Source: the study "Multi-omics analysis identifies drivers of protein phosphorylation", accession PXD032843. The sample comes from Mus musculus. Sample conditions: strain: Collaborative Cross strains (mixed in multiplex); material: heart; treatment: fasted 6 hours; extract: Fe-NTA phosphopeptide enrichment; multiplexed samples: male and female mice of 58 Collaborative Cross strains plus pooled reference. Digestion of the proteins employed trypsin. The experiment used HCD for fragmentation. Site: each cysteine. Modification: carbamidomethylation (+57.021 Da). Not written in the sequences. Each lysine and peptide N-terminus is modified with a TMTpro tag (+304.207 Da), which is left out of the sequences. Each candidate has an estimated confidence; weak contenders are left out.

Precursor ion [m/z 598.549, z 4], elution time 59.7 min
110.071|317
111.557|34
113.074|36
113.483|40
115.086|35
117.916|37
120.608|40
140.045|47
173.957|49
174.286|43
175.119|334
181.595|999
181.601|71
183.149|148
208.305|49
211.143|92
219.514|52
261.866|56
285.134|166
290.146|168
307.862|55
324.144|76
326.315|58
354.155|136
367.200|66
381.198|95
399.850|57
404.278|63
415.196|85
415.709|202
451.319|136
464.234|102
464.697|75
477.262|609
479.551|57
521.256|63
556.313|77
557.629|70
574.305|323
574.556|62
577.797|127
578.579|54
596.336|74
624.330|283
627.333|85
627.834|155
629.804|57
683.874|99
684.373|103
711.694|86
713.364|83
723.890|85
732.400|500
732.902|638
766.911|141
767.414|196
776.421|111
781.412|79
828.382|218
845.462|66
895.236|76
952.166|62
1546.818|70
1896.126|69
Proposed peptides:
1) GDFHS(ph)PIVLGRPPNTEDR | very high, 99%
Elemental formula: C95[13C]7H161N28[15N]2O34P
Explained intensity: 56%
Source protein: Myocyte-specific enhancer factor 2A (Mef2a, Q60929)
Organism: Mus musculus
What each peak is: 110.071 (immonium H) | 175.119 (y1) | 183.149 (PI-CO internal) | 211.143 (PI internal) | 285.134 (FH internal) | 290.146 (y2) | 381.198 (b4(2+)) | 415.709 (b5-H3PO4(2+)) | 464.234 (b6-H3PO4(2+)) | 464.697 (b5(2+)) | 477.262 (b2) | 521.256 (y9(2+)) | 577.797 (y10(2+)) | 596.336 (a3) | 624.330 (b3) | 627.333 (y11(2+)) | 683.874 (y12(2+)) | 684.373 (y12(2+) isotope) | 723.890 (y13-NH3(2+)) | 732.400 (y13(2+)) | 732.902 (y13(2+) isotope) | 766.911 (y14-H3PO4(2+)) | 767.414 (y14-H3PO4(2+) isotope) | 828.382 (y7)